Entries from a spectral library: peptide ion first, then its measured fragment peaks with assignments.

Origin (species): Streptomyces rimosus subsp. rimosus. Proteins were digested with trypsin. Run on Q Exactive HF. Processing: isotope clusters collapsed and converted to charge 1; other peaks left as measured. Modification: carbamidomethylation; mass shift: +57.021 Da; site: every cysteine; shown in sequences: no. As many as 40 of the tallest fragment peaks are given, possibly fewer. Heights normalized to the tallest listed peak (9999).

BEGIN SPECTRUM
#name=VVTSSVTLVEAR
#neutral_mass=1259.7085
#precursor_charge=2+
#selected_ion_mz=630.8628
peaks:
101.072:2663
102.056:1702 Imm-E
110.072:3398
120.081:2731
129.103:2632
130.087:1451
136.076:1402
147.113:2102
169.134:2831
171.150:8715 a2
173.092:1514
175.120:5182 y1
177.087:3448
184.072:6104
185.165:1531
197.129:2014
199.145:4601 b2
201.088:1670
201.124:2272
215.140:1662
246.157:2593 y2
258.107:1293
275.128:2457
297.120:1457
474.268:1808 y4
608.240:1523
688.400:5473 y6
753.443:2478
755.310:1879
772.333:2762
773.456:5437
787.467:2319
874.499:3357 y8
883.367:4627
954.405:1389
961.531:4386 y9
963.578:1427
969.577:5312
1062.582:9999 y10
1261.631:1587
END SPECTRUM
ID confidence: almost certain, 99%

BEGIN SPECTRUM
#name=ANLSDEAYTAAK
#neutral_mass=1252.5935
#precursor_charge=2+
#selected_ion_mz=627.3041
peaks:
101.072:370
102.056:355 Imm-E
110.072:476
129.103:978 y1-H2O
130.087:387 y1-NH3
141.066:1431
147.113:878 y1
158.093:773 a2
169.061:2223 b2-NH3
173.129:397
175.119:378
186.088:9999 b2
200.140:1164 y2-H2O
201.124:528 y2-NH3
218.151:931 y2
228.135:510 int NL
254.151:1014
289.188:1301 y3
299.172:930 b3
316.115:554 int DEA
341.183:886
343.210:485
351.167:502
369.178:604 b4-NH3
390.236:2090 y4
403.148:569 int SDEA
553.300:1423 y5
556.286:506
624.337:1481 y6
670.364:603
720.286:403
735.372:404 y7-H2O
753.381:1472 y7
756.369:708
769.433:899
868.400:3073 y8
937.428:451 y9-H2O
955.439:6000 y9
1068.525:1734 y10
1252.657:1703
END SPECTRUM
ID confidence: almost certain, 99%

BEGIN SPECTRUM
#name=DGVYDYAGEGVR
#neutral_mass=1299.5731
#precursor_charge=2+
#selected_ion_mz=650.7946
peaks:
110.074:697
115.089:922
129.105:709
136.079:2878 Imm-Y
143.084:1450
143.121:2427
171.116:802
173.059:1131 b2
175.122:2107
200.107:3164
212.107:905
244.131:1434 a3
272.125:2239 b3
272.172:680
279.098:768
283.178:860
285.193:2209
286.140:1339 int EGV
313.186:680
315.132:851 int AGEG
331.210:1252 y3
347.205:574
357.177:698
386.168:1026
418.243:885
489.280:2741
499.249:619
517.275:2108 y5
588.312:2885 y6
602.363:2802
673.401:4697
751.375:5029 y7
784.435:552
801.460:3811
866.402:4653 y8
872.497:3820
970.500:797
987.523:9999
1029.465:7187 y9
1157.629:976
END SPECTRUM
ID confidence: almost certain, 99%

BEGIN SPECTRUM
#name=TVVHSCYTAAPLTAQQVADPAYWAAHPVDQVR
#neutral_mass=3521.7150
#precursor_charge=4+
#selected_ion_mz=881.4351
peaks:
294.182:1673 int PLT-H2O
312.192:933 int PLT
347.172:537
402.246:994 y3
511.290:694 int PLTAQ
639.348:553 int PLTAQQ
713.395:5102 y6
755.383:4567 y13²⁺
797.374:533
811.432:3232
812.897:647 y14²⁺
813.409:825
847.377:607 b7
850.454:2695 y7
921.492:1715 y8
930.417:1080 b8-H2O
959.504:735
983.445:592
992.527:2881 y9
1001.454:1760 b9-H2O
1019.463:2491 b9
1029.538:1169
1072.489:833 b10-H2O
1090.500:9999 b10
1100.577:573
1178.608:2488 y10
1215.618:715
1301.648:2109
1341.670:1156 y11
1401.683:549 b13
1509.761:3095 y13
1695.824:4045 y15
1762.900:931
1794.896:2159 y16
1905.931:1150 y17-NH3
1922.950:981 y17
2032.987:897 y18-H2O
2051.011:580 y18
2433.237:721 y22
2641.392:1516
END SPECTRUM
ID confidence: almost certain, 99%